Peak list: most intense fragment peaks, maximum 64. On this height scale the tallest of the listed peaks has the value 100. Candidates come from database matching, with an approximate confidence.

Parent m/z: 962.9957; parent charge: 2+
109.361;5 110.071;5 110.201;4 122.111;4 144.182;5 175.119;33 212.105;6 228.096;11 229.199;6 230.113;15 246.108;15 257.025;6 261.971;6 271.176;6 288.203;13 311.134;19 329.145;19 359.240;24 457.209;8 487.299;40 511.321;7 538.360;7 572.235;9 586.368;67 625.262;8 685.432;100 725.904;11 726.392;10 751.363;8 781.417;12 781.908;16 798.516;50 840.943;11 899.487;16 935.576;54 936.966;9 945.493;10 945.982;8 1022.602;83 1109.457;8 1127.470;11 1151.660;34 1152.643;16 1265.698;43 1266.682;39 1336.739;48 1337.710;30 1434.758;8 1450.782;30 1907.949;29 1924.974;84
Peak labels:
  175.119 y1+ +R
  288.203 y2+ +L
  359.240 y3+ +A
  487.299 y4+ +Q
  586.368 y5+ +V
  685.432 y6+ +V
  798.516 y7+ +I
  935.576 y8+ +H
  1022.602 y9+ +S
  1151.660 y10+ +E
  1265.698 y11+ +N
  1336.739 y12+ +A
  1450.782 y13+ +N
  246.108 b3+ +SGT
  1127.470 b11+
  271.176 y2-NH3+
  781.417 y14-NH3++
  228.096 b3-H2O+
  329.145 b4-H2O+
  457.209 b5-H2O+
  572.235 b6-NH3+
  1109.457 b11-H2O+
  1924.974 prec+
  212.105 int TQ-H2O
  230.113 int TQ
  110.071 imm(H)
Match: SGTTQNANESHIVVQALR (0.99)
Modified residues: none
Elemental formula: C79H133N27O29
Explained intensity: 74%
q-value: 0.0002
Measured neutral mass: 1923.977 Da

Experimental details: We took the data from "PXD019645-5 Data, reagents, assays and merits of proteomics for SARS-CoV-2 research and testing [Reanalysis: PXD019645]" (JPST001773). Digestion of the proteins employed trypsin. Spectra from Orbitrap Fusion Lumos.